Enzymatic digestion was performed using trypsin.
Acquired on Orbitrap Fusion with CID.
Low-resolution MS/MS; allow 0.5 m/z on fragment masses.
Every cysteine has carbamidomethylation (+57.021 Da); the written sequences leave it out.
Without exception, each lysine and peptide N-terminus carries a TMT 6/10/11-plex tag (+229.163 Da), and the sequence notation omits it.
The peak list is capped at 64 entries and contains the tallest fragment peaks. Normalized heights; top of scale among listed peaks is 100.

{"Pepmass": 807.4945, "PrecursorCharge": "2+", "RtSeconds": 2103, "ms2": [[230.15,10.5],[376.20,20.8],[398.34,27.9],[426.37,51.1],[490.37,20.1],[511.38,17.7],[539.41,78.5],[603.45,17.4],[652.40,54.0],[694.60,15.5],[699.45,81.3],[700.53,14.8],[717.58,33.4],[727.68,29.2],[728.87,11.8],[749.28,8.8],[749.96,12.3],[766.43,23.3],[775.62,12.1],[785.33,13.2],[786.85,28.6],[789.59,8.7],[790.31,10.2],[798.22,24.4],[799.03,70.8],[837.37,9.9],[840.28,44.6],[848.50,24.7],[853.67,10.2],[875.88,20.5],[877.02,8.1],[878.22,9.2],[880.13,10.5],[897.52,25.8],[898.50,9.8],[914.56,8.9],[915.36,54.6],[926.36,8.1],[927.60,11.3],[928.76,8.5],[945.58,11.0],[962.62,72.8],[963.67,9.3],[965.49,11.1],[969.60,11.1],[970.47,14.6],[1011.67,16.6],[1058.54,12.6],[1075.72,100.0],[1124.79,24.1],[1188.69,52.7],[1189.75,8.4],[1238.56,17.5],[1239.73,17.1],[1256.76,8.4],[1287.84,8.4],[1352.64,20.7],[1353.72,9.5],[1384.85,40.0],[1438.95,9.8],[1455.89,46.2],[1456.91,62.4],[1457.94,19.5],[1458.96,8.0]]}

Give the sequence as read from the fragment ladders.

The precursor m/z of 807.4945 at charge 2+ translates to a neutral mass of 1612.974 Da.

Series: y; read from: C-terminus; start: water plus a proton (19.018):
y1 376.20: +357.18 = K(+229.16)
y2 490.37: +114.17 = N
y3 603.45: +113.08 = L/I
y4 717.58: +114.13 = N
y5 848.50: +130.92 = M
y6 962.62: +114.12 = N
y7 1075.72: +113.10 = L/I
y8 1188.69: +112.97 = L/I
y9 1287.84: +99.15 = V
Whole peptide (MH+) minus the last y ion: 326.14 = P with the terminal +229.16

b ladder, read from the N-terminal end, beginning with a proton (1.007):
b2 426.37: +425.36 = perhaps P + V, after taking off the terminal +229.16 (order unknown)
b3 539.41: +113.04 = L/I
b4 652.40: +112.99 = L/I
b5 766.43: +114.03 = N
b6 897.52: +131.09 = M
b7 1011.67: +114.15 = N
b8 1124.79: +113.12 = L/I
b9 1238.56: +113.77 = N
From the last b ion up to MH+ less water: 357.41 = K(+229.16)

The peptide that matches is PVIINMNLNK, with a calculated mass of 1612.974 Da. Caveat: nothing in these steps tells L from I.

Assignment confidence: 99%
Marked peaks: y1 (376.20), a2 (398.34), b2 (426.37), y2 (490.37), a3 (511.38), b3 (539.41), y3 (603.45), b4 (652.40), y4-18 (699.45), y4-18 iso1 (700.53), y4 (717.58), b5 (766.43), y5 (848.50), b6 (897.52), b6 iso1 (898.50), y6-17 (945.58), y6 (962.62), y6 iso1 (963.67), b7 (1011.67), y7-17 (1058.54), y7 (1075.72), b8 (1124.79), y8 (1188.69), y8 iso1 (1189.75), b9 (1238.56), b9 iso1 (1239.73), y9 (1287.84)